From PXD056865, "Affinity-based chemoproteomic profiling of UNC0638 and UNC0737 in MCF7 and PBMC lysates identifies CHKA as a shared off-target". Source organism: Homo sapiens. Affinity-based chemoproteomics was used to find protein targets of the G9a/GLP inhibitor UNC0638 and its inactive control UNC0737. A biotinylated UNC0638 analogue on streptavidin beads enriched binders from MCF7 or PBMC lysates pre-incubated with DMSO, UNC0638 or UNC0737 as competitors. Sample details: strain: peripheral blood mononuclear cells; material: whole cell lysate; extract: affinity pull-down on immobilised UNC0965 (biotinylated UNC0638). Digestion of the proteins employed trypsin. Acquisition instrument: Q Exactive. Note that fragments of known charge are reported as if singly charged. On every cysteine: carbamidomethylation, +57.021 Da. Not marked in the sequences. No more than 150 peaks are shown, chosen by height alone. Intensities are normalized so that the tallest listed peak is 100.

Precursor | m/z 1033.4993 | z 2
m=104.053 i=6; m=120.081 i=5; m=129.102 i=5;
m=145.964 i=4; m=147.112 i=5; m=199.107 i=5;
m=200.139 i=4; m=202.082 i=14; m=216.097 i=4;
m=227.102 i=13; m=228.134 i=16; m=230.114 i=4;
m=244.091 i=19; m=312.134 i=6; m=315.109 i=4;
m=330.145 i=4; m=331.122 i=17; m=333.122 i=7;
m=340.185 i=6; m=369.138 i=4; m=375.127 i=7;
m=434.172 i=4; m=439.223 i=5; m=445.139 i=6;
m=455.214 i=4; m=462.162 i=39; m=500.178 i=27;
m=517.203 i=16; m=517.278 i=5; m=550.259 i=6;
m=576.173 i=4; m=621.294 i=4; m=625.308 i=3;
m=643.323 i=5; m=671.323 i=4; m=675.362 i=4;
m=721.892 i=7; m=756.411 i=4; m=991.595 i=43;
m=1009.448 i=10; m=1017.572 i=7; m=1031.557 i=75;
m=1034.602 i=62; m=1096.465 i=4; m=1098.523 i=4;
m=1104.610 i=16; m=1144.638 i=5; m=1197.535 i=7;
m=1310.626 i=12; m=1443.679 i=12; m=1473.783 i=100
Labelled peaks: 1473.783 is y13 | 1031.557 is y9 | 462.162 is b4 | 244.091 is int(NE) | 331.122 is int(SNE) | 202.082 is int(SN) | 227.102 is int(PE) | 333.122 is b3 | 340.185 is int(LPE) | 312.134 is int(PMT-H2O) | 445.139 is b4-NH3 | 104.053 is Imm-M | 129.102 is y1-H2O | 147.112 is y1 | 1144.638 is y10 | 199.107 is int(PE-CO) | 671.323 is int(PETTLE) | 330.145 is int(PMT) | 576.173 is b5-NH3 | 315.109 is b3-H2O | 216.097 is int(NE-CO)
Top candidate: MSNEMPMTLPETTLETLK, probability 0.90
Elemental formula: C87H148N20O31S3 | Monoisotopic mass: 2064.9782 Da | Share of listed intensity explained: 53% | Bonds covered: 6 of 17 | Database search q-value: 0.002 | From protein: DENN domain-containing protein 3 (DENND3, A2RUS2) | Protein positions: 862-879 | Species: Homo sapiens | Measured neutral mass: 2064.984 Da | Order not shown by the fragments: M1-N3, P6-T8, P10-L17